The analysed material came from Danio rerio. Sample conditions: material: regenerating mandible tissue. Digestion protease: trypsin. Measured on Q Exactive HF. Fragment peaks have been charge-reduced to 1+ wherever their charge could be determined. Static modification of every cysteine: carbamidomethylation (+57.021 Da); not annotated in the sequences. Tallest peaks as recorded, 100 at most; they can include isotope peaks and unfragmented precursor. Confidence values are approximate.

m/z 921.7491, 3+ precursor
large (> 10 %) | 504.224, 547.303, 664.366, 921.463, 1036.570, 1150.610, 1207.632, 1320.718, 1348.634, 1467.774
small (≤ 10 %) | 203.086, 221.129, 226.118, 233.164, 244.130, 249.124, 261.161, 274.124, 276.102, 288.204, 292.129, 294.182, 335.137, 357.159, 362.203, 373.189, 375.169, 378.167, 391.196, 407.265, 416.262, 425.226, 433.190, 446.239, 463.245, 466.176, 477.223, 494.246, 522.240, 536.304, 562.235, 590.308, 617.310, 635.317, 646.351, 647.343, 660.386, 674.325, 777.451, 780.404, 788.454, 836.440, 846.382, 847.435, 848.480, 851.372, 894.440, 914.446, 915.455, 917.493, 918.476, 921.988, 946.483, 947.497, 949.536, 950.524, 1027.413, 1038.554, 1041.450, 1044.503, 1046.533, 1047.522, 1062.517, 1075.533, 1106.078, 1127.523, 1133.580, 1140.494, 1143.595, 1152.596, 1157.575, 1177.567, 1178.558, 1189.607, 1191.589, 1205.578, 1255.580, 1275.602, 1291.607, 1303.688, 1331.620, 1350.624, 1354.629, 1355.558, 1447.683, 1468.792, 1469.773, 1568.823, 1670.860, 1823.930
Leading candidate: YGNMLNGYQM[+15.9949]QVGNMEEQLMQLR
Estimated confidence: secure, 99%
Other possibilities: nothing close
Molecular formula: C115H183N33O38S4
Monoisotopic mass: 2762.2285 Da
Bonds covered: 14 of 22
From protein: Keratin 91 (krt91, Q6DHB6)
Residues: 354-376
Fragment matches: y11 = 1348.63, y4 = 547.30, y7 = 917.49, y8 = 1046.53, y3 = 416.26, b2-H2O = 203.09, b3 = 335.14, y5 = 660.39, y6 = 788.45, y2 = 288.20, y12 = 1447.68, y9 = 1177.57, y11-NH3 = 1331.62, y10 = 1291.61, b4 = 466.18, b5-NH3 = 562.24, b9 = 1041.45